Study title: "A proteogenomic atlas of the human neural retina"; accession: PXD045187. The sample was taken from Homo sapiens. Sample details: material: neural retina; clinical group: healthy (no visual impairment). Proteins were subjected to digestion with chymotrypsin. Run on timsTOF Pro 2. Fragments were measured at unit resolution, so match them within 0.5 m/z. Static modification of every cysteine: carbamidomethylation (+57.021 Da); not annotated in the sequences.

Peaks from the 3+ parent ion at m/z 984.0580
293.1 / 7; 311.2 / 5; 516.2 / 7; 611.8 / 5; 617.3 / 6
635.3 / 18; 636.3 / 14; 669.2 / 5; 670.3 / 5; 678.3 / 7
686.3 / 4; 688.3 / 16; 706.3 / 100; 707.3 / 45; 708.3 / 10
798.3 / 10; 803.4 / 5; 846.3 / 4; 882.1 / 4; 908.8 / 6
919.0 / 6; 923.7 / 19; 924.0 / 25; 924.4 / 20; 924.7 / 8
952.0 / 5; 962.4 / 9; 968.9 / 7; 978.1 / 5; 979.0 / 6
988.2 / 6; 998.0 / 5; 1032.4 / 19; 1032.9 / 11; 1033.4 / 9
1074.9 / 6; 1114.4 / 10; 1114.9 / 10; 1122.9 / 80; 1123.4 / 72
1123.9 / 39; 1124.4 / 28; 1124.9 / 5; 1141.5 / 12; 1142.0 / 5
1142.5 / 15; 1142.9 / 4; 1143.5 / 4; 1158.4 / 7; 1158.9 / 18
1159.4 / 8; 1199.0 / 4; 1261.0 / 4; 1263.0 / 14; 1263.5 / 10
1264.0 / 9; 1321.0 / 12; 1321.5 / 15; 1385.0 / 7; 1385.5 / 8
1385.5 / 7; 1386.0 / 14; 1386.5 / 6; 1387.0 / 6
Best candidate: ATEEGFAPPEDDEIEEHQQEDQDEY (very strong)
Formula: C123H172N30O55; Share of listed intensity explained: 44%; Bond coverage: 10 of 24; Neutral mass: 2949.152 Da
Assignments: 311.2 [y2], 669.2 [y5], 798.3 [y6], 846.3 [y13(2+)], 1122.9 [y18(2+)], 1158.9 [y19(2+)], 635.3 [b6], 706.3 [b7], 803.4 [b8], 1141.5 [b20(2+)], 1199.0 [b21(2+)], 1263.0 [b22(2+)], 1321.0 [b23(2+)], 1385.0 [b24(2+)], 293.1 [y2-H2O], 617.3 [b6-H2O], 688.3 [b7-H2O], 678.3 [a7], 1114.4 [y18-NH3(2+) or y18-H2O(2+)], 707.3 [b7 isotope]